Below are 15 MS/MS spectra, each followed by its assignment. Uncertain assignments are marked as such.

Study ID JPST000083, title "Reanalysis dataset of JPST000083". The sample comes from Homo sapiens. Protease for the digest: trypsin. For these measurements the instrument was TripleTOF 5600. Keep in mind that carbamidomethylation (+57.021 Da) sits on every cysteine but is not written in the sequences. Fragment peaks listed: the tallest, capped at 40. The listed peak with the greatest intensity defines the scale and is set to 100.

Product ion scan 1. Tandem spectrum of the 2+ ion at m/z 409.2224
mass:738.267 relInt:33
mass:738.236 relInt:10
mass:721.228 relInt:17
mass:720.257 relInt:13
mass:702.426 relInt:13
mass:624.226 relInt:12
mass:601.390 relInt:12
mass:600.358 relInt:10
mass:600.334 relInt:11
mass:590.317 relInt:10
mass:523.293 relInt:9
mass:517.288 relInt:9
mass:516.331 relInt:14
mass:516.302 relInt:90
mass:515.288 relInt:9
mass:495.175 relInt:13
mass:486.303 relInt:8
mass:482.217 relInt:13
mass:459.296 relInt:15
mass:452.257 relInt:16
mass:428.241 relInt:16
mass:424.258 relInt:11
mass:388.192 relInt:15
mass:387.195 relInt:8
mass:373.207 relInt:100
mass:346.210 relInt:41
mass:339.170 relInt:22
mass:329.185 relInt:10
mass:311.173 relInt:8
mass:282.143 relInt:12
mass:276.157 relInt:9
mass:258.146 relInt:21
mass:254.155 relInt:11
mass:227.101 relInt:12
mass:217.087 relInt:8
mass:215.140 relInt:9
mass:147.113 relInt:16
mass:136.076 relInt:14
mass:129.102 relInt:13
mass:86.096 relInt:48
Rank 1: not identified

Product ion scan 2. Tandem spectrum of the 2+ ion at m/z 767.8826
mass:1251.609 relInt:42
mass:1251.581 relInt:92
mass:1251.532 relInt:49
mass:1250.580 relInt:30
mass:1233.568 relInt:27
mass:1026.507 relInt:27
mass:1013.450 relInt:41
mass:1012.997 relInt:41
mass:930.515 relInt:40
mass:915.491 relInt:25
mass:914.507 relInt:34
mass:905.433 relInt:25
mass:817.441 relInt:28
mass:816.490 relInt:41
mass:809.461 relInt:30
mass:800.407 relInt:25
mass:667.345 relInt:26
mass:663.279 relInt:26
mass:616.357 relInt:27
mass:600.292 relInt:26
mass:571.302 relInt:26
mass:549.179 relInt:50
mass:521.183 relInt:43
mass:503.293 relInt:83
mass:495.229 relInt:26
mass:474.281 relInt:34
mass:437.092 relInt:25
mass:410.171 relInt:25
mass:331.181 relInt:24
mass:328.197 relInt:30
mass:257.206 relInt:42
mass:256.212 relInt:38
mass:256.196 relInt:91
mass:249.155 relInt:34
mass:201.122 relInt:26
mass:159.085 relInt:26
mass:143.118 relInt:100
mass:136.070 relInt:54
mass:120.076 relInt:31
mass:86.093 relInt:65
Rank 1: ISHNPWSLRCHK
Reliability: 45%
Other contenders: something unlisted, probability 55%
Ions assigned: 1251.61 [b10] | 201.12 [b2] | 600.29 [y4] | 800.41 [y6]

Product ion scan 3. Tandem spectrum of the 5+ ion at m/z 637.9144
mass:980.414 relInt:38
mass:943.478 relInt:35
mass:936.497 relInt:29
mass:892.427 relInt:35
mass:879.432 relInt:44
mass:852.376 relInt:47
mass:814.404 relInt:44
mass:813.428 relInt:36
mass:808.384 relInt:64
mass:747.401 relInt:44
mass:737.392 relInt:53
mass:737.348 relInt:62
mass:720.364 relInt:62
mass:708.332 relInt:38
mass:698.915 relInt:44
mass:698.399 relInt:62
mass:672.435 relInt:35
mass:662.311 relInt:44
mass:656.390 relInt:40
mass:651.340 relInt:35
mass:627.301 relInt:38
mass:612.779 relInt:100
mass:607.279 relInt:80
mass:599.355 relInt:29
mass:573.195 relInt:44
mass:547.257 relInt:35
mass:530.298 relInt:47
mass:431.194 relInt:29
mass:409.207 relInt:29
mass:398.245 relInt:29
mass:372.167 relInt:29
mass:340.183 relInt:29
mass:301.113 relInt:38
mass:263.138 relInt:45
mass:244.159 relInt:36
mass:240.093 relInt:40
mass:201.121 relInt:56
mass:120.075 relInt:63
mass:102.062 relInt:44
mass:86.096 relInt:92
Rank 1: not identified

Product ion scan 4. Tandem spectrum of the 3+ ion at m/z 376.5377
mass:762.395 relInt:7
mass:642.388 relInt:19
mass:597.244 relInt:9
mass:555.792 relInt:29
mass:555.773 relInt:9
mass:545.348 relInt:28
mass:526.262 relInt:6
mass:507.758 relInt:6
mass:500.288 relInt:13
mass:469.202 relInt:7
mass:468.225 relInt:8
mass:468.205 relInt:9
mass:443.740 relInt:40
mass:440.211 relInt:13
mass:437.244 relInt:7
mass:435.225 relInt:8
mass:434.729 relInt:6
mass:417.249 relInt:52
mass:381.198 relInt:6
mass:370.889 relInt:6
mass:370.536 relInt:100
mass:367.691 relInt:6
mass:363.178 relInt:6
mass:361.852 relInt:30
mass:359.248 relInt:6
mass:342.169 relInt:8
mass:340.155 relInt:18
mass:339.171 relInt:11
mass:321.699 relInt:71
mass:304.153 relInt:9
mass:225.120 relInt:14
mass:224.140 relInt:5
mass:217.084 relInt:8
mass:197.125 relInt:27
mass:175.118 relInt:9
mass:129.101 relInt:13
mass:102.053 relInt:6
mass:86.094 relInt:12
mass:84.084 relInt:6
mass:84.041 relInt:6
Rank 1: QLDEPKLER
Reliability: 85%
Other contenders: something unlisted, probability 15%
Ions assigned: 370.54 [prec-H2O+++] | 321.70 [y5++] | 417.25 [y3] | 443.74 [y7++] | 545.35 [y4] | 642.39 [y5] | 340.16 [b3-NH3] | 225.12 [b2-NH3] | 86.09 [Imm-L/I] | 339.17 [b3-H2O] | 175.12 [y1] | 468.21 [b4-H2O] | 435.23 [y7-NH3++] | 434.73 [y7-H2O++] | 224.14 [b2-H2O]

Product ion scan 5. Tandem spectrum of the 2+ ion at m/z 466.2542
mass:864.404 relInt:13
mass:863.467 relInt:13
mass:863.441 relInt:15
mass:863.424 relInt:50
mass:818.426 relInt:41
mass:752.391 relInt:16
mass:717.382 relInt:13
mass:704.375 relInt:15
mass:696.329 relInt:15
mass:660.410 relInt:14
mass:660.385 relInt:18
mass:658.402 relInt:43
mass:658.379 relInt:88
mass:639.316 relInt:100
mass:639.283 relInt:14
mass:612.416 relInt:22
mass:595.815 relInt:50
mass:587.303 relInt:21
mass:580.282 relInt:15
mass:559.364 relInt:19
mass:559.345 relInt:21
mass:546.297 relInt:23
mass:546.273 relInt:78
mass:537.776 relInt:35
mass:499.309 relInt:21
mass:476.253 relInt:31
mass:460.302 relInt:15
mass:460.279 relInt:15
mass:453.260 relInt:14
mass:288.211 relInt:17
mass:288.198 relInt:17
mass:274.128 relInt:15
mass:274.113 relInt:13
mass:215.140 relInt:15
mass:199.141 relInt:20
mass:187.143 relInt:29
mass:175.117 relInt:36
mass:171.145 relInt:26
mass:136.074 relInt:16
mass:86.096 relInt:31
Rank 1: no peptide assigned

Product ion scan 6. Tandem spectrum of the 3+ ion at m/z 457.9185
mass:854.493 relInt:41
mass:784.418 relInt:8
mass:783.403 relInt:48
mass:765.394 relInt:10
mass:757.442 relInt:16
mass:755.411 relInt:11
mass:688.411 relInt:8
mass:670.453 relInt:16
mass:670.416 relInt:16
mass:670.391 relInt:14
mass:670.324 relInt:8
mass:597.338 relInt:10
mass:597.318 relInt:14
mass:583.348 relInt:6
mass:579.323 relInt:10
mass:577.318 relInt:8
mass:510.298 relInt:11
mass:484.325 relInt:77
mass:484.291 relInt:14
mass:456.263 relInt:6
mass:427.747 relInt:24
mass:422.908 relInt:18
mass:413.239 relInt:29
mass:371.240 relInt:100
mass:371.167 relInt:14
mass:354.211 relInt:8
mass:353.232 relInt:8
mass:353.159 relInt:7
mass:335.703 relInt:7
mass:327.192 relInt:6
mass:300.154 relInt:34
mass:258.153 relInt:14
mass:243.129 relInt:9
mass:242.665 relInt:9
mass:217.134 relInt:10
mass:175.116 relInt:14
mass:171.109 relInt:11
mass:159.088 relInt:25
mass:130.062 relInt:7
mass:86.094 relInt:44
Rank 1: unassigned

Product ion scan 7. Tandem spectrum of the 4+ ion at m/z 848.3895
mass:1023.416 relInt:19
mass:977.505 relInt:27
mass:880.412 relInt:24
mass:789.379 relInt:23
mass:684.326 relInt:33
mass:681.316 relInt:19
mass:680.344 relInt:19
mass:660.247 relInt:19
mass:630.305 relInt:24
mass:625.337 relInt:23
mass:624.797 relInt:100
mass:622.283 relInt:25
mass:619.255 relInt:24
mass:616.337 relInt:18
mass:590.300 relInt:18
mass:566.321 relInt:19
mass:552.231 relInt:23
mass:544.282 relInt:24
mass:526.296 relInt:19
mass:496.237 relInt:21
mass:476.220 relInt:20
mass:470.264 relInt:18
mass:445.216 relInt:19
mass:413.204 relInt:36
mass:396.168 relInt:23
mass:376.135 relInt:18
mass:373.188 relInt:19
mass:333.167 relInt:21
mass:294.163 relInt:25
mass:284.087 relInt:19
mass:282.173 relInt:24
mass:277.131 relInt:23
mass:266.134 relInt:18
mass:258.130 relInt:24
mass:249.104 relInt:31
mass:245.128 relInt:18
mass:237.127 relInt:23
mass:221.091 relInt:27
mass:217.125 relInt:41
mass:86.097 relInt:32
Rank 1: no peptide assigned

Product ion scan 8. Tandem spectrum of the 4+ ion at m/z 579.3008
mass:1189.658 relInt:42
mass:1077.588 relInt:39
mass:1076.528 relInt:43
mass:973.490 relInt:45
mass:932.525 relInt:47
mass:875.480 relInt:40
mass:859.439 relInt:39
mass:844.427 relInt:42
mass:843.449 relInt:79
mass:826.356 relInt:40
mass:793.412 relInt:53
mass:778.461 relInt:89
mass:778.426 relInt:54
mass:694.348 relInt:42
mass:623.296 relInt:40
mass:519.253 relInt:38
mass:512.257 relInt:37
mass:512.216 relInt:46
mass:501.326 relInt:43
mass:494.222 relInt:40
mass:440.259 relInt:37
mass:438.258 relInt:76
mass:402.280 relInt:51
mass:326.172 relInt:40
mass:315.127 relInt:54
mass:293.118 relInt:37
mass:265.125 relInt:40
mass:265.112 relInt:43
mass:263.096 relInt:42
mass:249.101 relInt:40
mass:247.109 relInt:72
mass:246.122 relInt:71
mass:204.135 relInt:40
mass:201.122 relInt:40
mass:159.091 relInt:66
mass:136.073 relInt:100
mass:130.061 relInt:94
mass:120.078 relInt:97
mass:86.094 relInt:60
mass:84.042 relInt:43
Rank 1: no peptide assigned

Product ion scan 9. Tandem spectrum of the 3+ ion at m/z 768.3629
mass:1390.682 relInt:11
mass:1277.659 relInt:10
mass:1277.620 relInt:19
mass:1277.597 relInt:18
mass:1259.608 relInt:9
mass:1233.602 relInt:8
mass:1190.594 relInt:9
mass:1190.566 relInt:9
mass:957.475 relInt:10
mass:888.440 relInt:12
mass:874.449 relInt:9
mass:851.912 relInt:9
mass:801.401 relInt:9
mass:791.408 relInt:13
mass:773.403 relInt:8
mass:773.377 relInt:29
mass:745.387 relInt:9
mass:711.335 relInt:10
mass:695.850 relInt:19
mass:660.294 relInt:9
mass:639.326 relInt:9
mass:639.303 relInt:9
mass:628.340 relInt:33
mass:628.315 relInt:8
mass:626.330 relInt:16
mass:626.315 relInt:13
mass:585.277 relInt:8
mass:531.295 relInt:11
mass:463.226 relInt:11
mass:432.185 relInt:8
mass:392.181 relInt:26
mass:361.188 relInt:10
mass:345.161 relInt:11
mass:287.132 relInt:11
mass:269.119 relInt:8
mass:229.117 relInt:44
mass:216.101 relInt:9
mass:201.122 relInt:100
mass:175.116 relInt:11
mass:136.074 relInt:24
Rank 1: no peptide assigned

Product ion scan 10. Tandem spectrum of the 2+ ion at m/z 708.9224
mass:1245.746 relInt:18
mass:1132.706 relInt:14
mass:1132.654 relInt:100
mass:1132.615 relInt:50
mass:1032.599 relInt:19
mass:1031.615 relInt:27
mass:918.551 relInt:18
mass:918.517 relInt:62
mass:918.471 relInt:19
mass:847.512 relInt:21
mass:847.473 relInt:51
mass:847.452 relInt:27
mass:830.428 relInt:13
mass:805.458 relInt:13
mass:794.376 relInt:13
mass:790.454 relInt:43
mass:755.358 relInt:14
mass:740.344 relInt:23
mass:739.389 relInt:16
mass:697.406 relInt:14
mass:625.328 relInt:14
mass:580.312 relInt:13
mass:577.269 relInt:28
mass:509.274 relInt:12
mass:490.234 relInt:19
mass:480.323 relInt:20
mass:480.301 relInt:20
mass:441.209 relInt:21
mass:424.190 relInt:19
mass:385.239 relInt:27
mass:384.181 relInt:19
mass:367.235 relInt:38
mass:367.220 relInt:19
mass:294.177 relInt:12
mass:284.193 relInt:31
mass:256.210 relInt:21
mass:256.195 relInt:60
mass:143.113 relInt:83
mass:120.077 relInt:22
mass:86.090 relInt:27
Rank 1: none found

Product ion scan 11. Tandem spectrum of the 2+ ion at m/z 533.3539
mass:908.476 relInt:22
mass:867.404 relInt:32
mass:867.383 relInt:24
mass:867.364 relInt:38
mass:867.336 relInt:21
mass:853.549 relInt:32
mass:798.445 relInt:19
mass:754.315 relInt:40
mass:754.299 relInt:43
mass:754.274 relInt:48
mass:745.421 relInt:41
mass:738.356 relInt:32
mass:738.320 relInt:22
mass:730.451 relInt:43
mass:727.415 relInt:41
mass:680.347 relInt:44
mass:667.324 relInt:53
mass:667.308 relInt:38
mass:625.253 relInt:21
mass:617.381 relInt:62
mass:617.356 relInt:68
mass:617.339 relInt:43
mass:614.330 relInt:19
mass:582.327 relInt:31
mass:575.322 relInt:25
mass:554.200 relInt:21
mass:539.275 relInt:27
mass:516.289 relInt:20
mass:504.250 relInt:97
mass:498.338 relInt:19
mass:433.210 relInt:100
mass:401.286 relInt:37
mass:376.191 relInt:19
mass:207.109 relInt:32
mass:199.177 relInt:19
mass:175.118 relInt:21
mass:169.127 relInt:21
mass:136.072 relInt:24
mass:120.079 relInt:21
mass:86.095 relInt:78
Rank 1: VLELLLPIR
Reliability: 50%
Other contenders: something unlisted, probability 50%
Ions assigned: 86.10 [Imm-L/I] | 853.55 [y7] | 175.12 [y1] | 498.34 [y4]

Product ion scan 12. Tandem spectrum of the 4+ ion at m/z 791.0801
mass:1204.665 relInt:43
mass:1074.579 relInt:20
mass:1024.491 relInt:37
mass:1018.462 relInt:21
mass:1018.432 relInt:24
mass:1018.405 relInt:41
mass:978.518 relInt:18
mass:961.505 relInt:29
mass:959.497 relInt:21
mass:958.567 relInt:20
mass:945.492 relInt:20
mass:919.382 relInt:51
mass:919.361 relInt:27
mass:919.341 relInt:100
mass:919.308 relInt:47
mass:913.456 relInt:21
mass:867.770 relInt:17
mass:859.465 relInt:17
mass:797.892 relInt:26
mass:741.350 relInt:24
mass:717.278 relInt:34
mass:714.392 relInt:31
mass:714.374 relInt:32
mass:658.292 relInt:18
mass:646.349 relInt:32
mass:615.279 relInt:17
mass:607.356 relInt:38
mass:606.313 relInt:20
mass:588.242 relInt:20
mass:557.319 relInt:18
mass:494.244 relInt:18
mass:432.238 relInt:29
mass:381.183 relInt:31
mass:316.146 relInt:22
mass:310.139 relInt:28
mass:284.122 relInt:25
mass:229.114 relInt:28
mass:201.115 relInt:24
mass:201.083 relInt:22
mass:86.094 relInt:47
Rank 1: unknown

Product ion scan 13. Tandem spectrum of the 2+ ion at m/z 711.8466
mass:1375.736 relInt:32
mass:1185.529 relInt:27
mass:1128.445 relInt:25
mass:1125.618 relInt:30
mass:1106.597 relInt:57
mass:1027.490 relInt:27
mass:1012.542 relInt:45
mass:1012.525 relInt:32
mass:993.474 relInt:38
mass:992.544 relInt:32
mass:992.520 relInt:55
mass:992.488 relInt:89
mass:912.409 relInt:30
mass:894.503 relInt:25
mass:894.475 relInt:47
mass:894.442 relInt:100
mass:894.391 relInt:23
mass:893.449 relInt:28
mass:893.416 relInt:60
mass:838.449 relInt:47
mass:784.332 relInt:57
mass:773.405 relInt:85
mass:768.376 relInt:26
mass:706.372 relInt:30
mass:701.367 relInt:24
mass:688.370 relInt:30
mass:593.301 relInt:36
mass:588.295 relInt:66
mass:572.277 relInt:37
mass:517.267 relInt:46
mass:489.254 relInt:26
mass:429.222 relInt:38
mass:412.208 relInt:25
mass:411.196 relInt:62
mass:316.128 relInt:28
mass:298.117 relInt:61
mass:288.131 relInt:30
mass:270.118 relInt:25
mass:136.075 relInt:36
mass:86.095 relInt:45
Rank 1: not identified

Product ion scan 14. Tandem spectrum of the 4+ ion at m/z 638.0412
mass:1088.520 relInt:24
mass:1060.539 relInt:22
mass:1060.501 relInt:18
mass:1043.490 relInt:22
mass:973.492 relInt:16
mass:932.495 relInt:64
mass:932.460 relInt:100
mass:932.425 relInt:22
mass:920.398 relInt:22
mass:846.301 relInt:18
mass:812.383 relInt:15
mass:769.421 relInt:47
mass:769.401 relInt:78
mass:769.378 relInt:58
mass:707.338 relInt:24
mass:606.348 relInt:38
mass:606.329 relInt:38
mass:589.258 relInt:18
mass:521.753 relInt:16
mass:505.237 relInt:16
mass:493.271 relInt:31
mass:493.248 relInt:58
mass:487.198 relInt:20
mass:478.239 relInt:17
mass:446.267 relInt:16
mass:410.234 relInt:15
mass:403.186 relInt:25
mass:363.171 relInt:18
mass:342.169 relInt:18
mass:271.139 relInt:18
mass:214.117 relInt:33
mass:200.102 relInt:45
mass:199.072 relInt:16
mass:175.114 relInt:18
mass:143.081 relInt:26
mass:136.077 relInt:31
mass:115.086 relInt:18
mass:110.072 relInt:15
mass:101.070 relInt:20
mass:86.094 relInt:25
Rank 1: no confident match

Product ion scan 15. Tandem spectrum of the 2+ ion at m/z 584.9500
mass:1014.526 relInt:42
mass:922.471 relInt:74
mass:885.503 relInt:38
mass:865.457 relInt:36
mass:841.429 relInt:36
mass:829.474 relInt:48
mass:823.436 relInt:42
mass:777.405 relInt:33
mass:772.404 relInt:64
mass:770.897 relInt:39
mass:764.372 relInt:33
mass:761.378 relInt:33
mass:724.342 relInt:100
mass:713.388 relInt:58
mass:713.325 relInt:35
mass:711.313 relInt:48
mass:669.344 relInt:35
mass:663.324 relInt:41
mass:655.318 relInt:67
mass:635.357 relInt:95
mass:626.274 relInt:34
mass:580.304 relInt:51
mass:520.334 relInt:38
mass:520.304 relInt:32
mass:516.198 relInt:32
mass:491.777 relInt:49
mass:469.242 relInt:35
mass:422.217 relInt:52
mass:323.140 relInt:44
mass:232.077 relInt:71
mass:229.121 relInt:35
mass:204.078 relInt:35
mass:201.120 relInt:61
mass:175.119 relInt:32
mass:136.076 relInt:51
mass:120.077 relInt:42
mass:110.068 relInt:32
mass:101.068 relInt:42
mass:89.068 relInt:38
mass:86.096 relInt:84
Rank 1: no reliable match